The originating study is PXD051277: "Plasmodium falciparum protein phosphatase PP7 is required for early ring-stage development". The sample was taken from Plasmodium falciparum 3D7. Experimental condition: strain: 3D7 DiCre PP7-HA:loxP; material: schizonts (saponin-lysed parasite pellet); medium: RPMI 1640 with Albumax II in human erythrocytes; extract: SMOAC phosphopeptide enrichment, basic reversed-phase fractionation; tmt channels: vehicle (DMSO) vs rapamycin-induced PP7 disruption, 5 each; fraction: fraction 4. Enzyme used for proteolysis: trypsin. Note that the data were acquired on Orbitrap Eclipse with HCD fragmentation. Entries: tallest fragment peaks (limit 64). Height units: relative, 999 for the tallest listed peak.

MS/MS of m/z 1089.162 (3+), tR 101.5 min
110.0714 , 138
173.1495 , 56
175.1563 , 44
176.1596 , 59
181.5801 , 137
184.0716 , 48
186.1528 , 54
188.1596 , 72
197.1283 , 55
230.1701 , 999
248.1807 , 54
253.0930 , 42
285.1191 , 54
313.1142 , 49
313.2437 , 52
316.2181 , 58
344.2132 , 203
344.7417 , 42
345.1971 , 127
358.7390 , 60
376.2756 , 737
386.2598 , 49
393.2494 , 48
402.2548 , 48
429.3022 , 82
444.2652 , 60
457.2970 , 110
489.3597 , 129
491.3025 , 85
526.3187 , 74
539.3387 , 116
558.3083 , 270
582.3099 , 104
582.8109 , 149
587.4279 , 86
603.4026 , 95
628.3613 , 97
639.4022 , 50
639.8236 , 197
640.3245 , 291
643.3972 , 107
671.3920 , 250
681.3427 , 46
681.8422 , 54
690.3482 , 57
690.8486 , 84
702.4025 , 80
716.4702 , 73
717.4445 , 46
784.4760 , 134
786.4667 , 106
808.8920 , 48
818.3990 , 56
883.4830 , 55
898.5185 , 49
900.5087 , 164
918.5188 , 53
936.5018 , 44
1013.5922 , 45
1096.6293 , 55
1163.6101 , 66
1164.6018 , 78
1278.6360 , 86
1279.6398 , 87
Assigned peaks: 376.2756 -> y1; 489.3597 -> y2; 603.4026 -> y3; 717.4445 -> y4; 587.4279 -> b1; 716.4702 -> b2; 358.7390 -> b2++; 402.2548 -> b3++; 1163.6101 -> b6; 582.3099 -> b6++; 1278.6360 -> b7; 639.8236 -> b7++; 690.3482 -> b8++; 900.5087 -> y6-H3PO4; 1013.5922 -> y7-H3PO4; 393.2494 -> b3-H2O++; 681.3427 -> b8-H2O++; 230.1701 -> whole tag; 582.8109 -> b6++ isotope; 640.3245 -> b7++ isotope; 681.8422 -> b8-H2O++ isotope; 690.8486 -> b8++ isotope; 1279.6398 -> b7 isotope
Candidate: [+229.1629]-K[+229.1629]ESMNDDTANS[+79.9663]EIT[+79.9663]LNS[+79.9663]NNIK[+229.1629]
Estimated confidence: 0.45
Other candidates: [+229.1629]-K[+229.1629]ESMNDDT[+79.9663]ANS[+79.9663]EITLNS[+79.9663]NNIK[+229.1629] (0.25); [+229.1629]-K[+229.1629]ESMNDDT[+79.9663]ANSEIT[+79.9663]LNS[+79.9663]NNIK[+229.1629] (0.25)
These differ only in where the modification sits.
Taxon: Plasmodium falciparum; Neutral mass: 3264.464 Da